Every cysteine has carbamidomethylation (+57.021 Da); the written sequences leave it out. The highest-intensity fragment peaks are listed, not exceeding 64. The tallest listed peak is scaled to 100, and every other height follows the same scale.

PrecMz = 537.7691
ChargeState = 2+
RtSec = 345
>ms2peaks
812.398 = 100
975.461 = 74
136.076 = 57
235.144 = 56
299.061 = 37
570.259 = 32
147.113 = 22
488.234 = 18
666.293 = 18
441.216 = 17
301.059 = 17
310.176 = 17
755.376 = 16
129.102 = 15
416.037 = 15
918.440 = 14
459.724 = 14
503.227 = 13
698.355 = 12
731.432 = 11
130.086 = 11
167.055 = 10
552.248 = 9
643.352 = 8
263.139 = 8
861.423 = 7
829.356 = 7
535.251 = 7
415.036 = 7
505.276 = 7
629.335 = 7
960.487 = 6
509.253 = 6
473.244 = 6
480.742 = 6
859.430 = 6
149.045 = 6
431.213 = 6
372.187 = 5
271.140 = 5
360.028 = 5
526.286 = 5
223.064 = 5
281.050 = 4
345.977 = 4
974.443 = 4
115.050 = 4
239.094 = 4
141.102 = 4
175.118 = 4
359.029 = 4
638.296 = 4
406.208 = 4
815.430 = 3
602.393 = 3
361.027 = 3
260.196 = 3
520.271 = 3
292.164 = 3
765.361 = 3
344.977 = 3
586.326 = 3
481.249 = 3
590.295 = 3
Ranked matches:
  VYK[GG]EMYK: 0.99
Modifications: a diglycine remnant of ubiquitin on K3
Monoisotopic mass: 1073.5216 Da
Mass error: +1.9 ppm
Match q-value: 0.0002
Protein match: Annexin A2 (Anxa2, P07356)
Organism: Mus musculus
Residues whose order the peaks leave open: none
Fragment ions: 129.102 = y1-H2O | 130.086 = y1-NH3 | 136.076 = Y immonium | 147.113 = y1 | 235.144 = a2 | 263.139 = b2 | 292.164 = y2-H2O | 310.176 = y2 | 372.187 = internal K[GG]E | 406.208 = internal YK[GG] | 441.216 = y3 | 488.234 = y6^2+ | 503.227 = internal K[GG]EM | 505.276 = b3 | 535.251 = internal YK[GG]E | 552.248 = y4-H2O | 570.259 = y4 | 666.293 = internal YK[GG]EM | 765.361 = b5 | 812.398 = y5 | 975.461 = y6

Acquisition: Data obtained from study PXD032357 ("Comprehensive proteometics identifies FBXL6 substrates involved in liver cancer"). Species: Mus musculus. Conditions of this sample: material: liver tissue; health: hepatocellular carcinoma. Cleavage enzyme: trypsin. Acquisition: HCD on Orbitrap Fusion.